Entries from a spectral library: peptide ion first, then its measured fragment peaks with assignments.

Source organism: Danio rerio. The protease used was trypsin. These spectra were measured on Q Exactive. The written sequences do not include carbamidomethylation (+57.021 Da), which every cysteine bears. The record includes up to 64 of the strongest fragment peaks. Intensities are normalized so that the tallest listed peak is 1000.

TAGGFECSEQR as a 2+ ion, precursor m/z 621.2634
| 86.097 | 553 |,
| 88.040 | 62 |,
| 98.060 | 80 |,
| 101.071 | 437 | immonium Q,
| 102.055 | 176 | immonium E,
| 110.072 | 496 |,
| 112.087 | 75 | immonium R-NH3,
| 120.081 | 638 | immonium F,
| 126.055 | 431 |,
| 129.066 | 65 |,
| 129.102 | 521 |,
| 130.086 | 117 |,
| 133.042 | 110 | immonium C(cam),
| 133.061 | 94 |,
| 136.076 | 471 |,
| 138.055 | 264 |,
| 143.118 | 106 |,
| 144.066 | 79 |,
| 145.097 | 1000 | a2,
| 147.112 | 314 |,
| 155.081 | 69 | b2-H2O,
| 169.097 | 94 |,
| 171.076 | 252 |,
| 173.092 | 546 | b2,
| 173.128 | 72 |,
| 175.119 | 417 | y1,
| 185.092 | 193 |,
| 186.075 | 88 |,
| 187.072 | 93 |,
| 187.108 | 66 |,
| 193.097 | 76 |,
| 199.107 | 66 |,
| 203.102 | 215 |,
| 203.138 | 66 |,
| 204.086 | 194 |,
| 207.113 | 84 |,
| 214.119 | 68 |,
| 216.096 | 115 |,
| 217.081 | 206 |,
| 227.102 | 64 |,
| 229.117 | 68 |,
| 230.113 | 67 | b3,
| 235.143 | 75 |,
| 251.150 | 116 |,
| 258.145 | 70 |,
| 273.133 | 215 |,
| 277.118 | 78 |,
| 286.139 | 76 |,
| 287.134 | 189 | b4,
| 288.118 | 79 |,
| 301.129 | 277 |,
| 303.176 | 176 | y2,
| 384.141 | 95 |,
| 454.190 | 79 |,
| 472.201 | 68 |,
| 519.252 | 94 | y4,
| 585.284 | 68 |,
| 604.248 | 75 |,
| 679.282 | 452 | y5,
| 766.418 | 234 |,
| 808.320 | 399 | y6,
| 955.385 | 91 | y7,
| 1012.411 | 75 | y8,
| 1069.433 | 438 | y9
Confidence: 99%

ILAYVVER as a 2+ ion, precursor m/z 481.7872
| 69.071 | 23 |,
| 70.066 | 213 |,
| 72.081 | 304 | immonium V,
| 74.061 | 67 |,
| 84.045 | 62 | immonium E-H2O,
| 84.081 | 68 |,
| 86.097 | 1000 | immonium L/I,
| 87.056 | 29 |,
| 88.040 | 28 |,
| 101.071 | 37 |,
| 102.055 | 56 | immonium E,
| 110.072 | 66 |,
| 115.087 | 20 |,
| 118.086 | 27 |,
| 120.081 | 182 |,
| 121.076 | 47 |,
| 129.102 | 124 |,
| 130.050 | 23 |,
| 130.065 | 22 |,
| 130.086 | 44 |,
| 132.081 | 23 |,
| 132.102 | 59 |,
| 133.076 | 15 |,
| 136.075 | 166 | immonium Y,
| 141.102 | 23 |,
| 143.118 | 15 |,
| 147.076 | 26 |,
| 147.113 | 50 |,
| 157.134 | 25 | internal LA-CO,
| 158.092 | 15 | y1-NH3,
| 159.076 | 24 |,
| 159.092 | 29 |,
| 169.098 | 16 |,
| 173.128 | 54 |,
| 175.119 | 86 | y1,
| 177.102 | 70 |,
| 181.096 | 30 |,
| 183.113 | 20 |,
| 183.149 | 19 |,
| 185.128 | 15 | internal LA,
| 185.164 | 20 |,
| 186.122 | 16 |,
| 187.107 | 28 |,
| 187.144 | 21 |,
| 193.097 | 49 |,
| 197.128 | 21 |,
| 199.180 | 153 | a2,
| 201.123 | 77 |,
| 207.112 | 19 | internal AY-CO,
| 212.102 | 19 |,
| 215.138 | 49 |,
| 226.119 | 15 |,
| 227.175 | 64 | b2,
| 235.105 | 22 | internal AY,
| 249.159 | 20 |,
| 258.108 | 15 |,
| 304.161 | 23 | y2,
| 334.176 | 18 | internal AYV,
| 403.230 | 22 | y3,
| 502.294 | 25 | y4,
| 631.379 | 20 |,
| 665.358 | 30 | y5,
| 736.397 | 108 | y6,
| 849.481 | 22 | y7
Confidence: 99%

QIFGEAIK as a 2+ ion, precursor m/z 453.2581
| 70.066 | 208 |,
| 72.081 | 318 |,
| 74.061 | 55 |,
| 83.061 | 40 |,
| 84.045 | 136 | immonium E-H2O,
| 84.081 | 163 | immonium K-NH3,
| 86.097 | 899 | immonium L/I,
| 87.056 | 36 |,
| 88.040 | 28 |,
| 101.071 | 92 | a1,
| 102.055 | 38 | immonium E,
| 110.072 | 30 |,
| 120.081 | 1000 | immonium F,
| 129.066 | 155 |,
| 129.102 | 269 | y1-H2O,
| 130.086 | 224 | y1-NH3,
| 132.102 | 56 |,
| 136.076 | 67 |,
| 143.118 | 151 |,
| 145.097 | 33 |,
| 147.113 | 368 | y1,
| 157.133 | 28 |,
| 159.092 | 57 |,
| 169.133 | 52 |,
| 171.113 | 33 |,
| 173.092 | 31 | internal EA-CO,
| 173.128 | 38 |,
| 175.118 | 31 |,
| 177.102 | 24 | internal FG-CO,
| 185.165 | 79 |,
| 187.071 | 55 | internal GE,
| 196.144 | 262 |,
| 197.128 | 460 |,
| 201.086 | 35 | internal EA,
| 201.122 | 42 |,
| 205.097 | 69 | internal FG,
| 213.160 | 35 |,
| 214.154 | 259 | a2,
| 224.139 | 102 | b2-H2O,
| 225.123 | 28 | b2-NH3,
| 242.149 | 42 | b2,
| 242.185 | 45 | y2-H2O,
| 249.123 | 34 |,
| 258.108 | 136 | internal GEA,
| 260.196 | 120 | y2,
| 280.172 | 33 |,
| 331.234 | 103 | y3,
| 332.686 | 44 | y6 2+,
| 334.139 | 80 | internal FGE,
| 343.198 | 32 |,
| 371.198 | 36 |,
| 372.191 | 32 | b3-NH3,
| 405.176 | 150 | internal FGEA,
| 444.251 | 90 | precursor-H2O 2+,
| 460.275 | 34 | y4,
| 490.264 | 49 |,
| 517.297 | 284 | y5,
| 518.308 | 45 |,
| 557.270 | 100 | b5-H2O,
| 558.266 | 38 |,
| 589.294 | 45 |,
| 628.308 | 144 | b6-H2O,
| 664.364 | 223 | y6,
| 688.363 | 26 |
Confidence: 99%

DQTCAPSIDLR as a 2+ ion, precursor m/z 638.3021
| 88.040 | 167 | a1,
| 101.071 | 229 | immonium Q,
| 102.055 | 127 |,
| 110.072 | 220 |,
| 120.081 | 437 |,
| 129.102 | 1000 |,
| 130.086 | 116 |,
| 132.102 | 237 |,
| 133.044 | 104 | immonium C(cam),
| 133.061 | 381 |,
| 135.080 | 87 |,
| 136.075 | 974 |,
| 143.118 | 262 |,
| 147.113 | 211 |,
| 155.081 | 116 |,
| 157.097 | 154 |,
| 159.076 | 90 |,
| 169.097 | 96 |,
| 171.076 | 92 |,
| 171.112 | 117 |,
| 173.128 | 576 |,
| 175.119 | 332 | y1,
| 185.092 | 182 |,
| 187.107 | 142 |,
| 187.144 | 88 |,
| 201.123 | 264 |,
| 204.080 | 100 |,
| 209.140 | 101 |,
| 213.087 | 190 |,
| 214.118 | 241 |,
| 215.139 | 201 |,
| 216.097 | 119 | a2,
| 221.129 | 99 |,
| 226.082 | 90 | b2-H2O,
| 226.118 | 270 |,
| 227.066 | 147 | b2-NH3,
| 228.134 | 85 |,
| 229.154 | 93 |,
| 231.096 | 149 |,
| 232.074 | 133 |,
| 233.093 | 93 |,
| 237.135 | 90 |,
| 242.113 | 110 |,
| 242.149 | 89 |,
| 243.134 | 109 |,
| 244.093 | 476 | b2,
| 244.129 | 175 |,
| 249.159 | 553 |,
| 277.154 | 267 |,
| 288.202 | 701 | y2,
| 326.170 | 117 |,
| 327.129 | 137 | b3-H2O,
| 345.141 | 124 | b3,
| 429.244 | 247 |,
| 700.398 | 651 | y6,
| 715.367 | 112 |,
| 731.366 | 243 |,
| 771.435 | 314 | y7,
| 830.436 | 157 |,
| 931.470 | 224 | y8,
| 946.486 | 96 |,
| 947.498 | 167 |,
| 1032.514 | 264 | y9,
| 1074.547 | 118 |
Confidence: 99%

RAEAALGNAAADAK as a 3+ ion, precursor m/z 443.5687
| 101.071 | 112 |,
| 102.055 | 92 | immonium E,
| 110.072 | 137 |,
| 115.087 | 102 |,
| 120.081 | 256 |,
| 127.050 | 76 |,
| 129.102 | 431 | y1-H2O,
| 130.086 | 124 | y1-NH3,
| 136.076 | 564 |,
| 140.070 | 72 |,
| 141.066 | 58 |,
| 143.081 | 167 |,
| 143.118 | 283 |,
| 147.076 | 66 |,
| 147.113 | 261 | y1,
| 157.133 | 135 |,
| 158.092 | 74 |,
| 159.112 | 101 |,
| 171.113 | 100 |,
| 172.071 | 126 |,
| 173.129 | 115 |,
| 175.119 | 167 |,
| 185.092 | 111 |,
| 185.128 | 69 |,
| 186.087 | 61 |,
| 197.128 | 57 |,
| 198.087 | 81 |,
| 199.107 | 92 |,
| 200.139 | 77 | y2-H2O,
| 201.123 | 71 | y2-NH3,
| 215.139 | 70 |,
| 218.150 | 396 | y2,
| 223.107 | 72 |,
| 233.128 | 67 |,
| 235.144 | 460 |,
| 243.110 | 85 | internal GNA,
| 258.108 | 78 | internal AAD,
| 263.139 | 67 |,
| 269.123 | 127 |,
| 284.124 | 63 |,
| 288.204 | 77 |,
| 297.119 | 80 |,
| 329.145 | 57 | internal AAAD,
| 333.176 | 156 | y3,
| 357.188 | 123 | b3,
| 359.202 | 62 |,
| 373.220 | 85 |,
| 404.213 | 198 | y4,
| 428.224 | 317 | b4,
| 471.267 | 334 | a5,
| 475.251 | 243 | y5,
| 499.261 | 1000 | b5,
| 515.255 | 62 |,
| 546.285 | 133 | y6,
| 584.352 | 126 | a6,
| 612.346 | 168 | b6,
| 634.331 | 85 |,
| 643.330 | 56 |,
| 660.329 | 67 | y7,
| 669.367 | 183 | b7,
| 687.366 | 56 |,
| 700.328 | 107 | y8-NH3,
| 717.355 | 206 | y8,
| 783.406 | 111 | b8
Confidence: 99%